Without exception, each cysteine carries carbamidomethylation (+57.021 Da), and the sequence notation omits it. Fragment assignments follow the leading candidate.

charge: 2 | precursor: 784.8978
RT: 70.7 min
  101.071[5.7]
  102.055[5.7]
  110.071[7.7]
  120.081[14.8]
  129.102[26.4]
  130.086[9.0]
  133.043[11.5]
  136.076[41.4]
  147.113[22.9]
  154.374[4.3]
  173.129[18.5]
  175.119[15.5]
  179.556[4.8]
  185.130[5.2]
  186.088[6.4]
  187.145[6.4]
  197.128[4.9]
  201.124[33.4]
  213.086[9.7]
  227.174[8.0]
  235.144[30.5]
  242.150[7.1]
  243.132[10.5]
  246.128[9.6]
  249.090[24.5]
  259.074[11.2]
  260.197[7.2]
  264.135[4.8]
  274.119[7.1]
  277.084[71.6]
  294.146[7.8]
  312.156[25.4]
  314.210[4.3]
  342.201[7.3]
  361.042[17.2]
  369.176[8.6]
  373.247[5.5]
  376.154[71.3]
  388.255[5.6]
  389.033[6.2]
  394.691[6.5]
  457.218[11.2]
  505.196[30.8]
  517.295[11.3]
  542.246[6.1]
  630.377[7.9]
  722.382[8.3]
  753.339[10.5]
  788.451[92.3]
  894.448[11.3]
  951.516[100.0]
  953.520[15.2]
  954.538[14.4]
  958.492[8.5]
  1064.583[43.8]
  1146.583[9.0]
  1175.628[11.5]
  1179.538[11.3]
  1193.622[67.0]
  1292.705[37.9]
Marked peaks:
y1 +K	147.113
y2 +L	260.197
y3 +Q	388.255
y4 +E	517.295
y5 +L	630.377
y7 +GT	788.451
y8 +Y	951.516
y9 +L	1064.583
y10 +E	1193.622
y11 +V	1292.705
b2 +M(ox)E	277.084
b3 +V	376.154
b4 +E	505.196
y1-18	129.102
y1-17	130.086
y10-18	1175.628
b2-64	213.086
b2-18	259.074
b3-64	312.156
a2	249.090
internal QL	242.150
internal EL	243.132
internal VEL	342.201
imm(Q)	101.071
imm(E)	102.055
imm(Y)	136.076
Matches:
1. M(ox)EVELYGTLEQLK (99%)
PTMs: oxidation on M1
Precursor mass error: +0.4 ppm
Matched intensity: 68%
Bond coverage: 10 of 12
Taxon: Drosophila melanogaster
Observed mass: 1567.781 Da
Order taken from the database: M1-E2, G7-T8

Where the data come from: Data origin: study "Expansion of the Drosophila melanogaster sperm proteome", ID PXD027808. Sample source (organism): Drosophila melanogaster. Peptides were generated by digestion with trypsin. These spectra were measured on Q Exactive.